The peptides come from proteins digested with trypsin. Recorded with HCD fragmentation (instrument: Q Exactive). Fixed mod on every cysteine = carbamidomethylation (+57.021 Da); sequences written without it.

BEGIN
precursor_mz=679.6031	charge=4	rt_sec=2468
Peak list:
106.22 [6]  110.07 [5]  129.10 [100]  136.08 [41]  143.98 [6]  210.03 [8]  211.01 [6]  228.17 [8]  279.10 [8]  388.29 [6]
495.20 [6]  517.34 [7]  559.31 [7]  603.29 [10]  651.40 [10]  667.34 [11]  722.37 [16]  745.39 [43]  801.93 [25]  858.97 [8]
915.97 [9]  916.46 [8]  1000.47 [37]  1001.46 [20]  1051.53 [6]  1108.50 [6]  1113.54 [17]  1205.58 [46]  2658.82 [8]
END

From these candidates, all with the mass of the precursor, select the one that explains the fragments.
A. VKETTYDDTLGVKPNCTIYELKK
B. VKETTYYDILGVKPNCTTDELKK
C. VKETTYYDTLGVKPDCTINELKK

B (VKETTYYDILGVKPNCTTDELKK).

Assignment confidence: very strong, 99%
What each peak is: 388.29 -> y3+; 517.34 -> y4+; 1205.58 -> y10+; 603.29 -> y10++; 667.34 -> y11++; 745.39 -> y13++; 801.93 -> y14++; 915.97 -> y16++; 228.17 -> b2+; 559.31 -> b5+; 722.37 -> b6+; 1000.47 -> b8+; 1113.54 -> b9+; 129.10 -> y1-H2O+; 279.10 -> int YD; 495.20 -> int ETTY; 136.08 -> Y immonium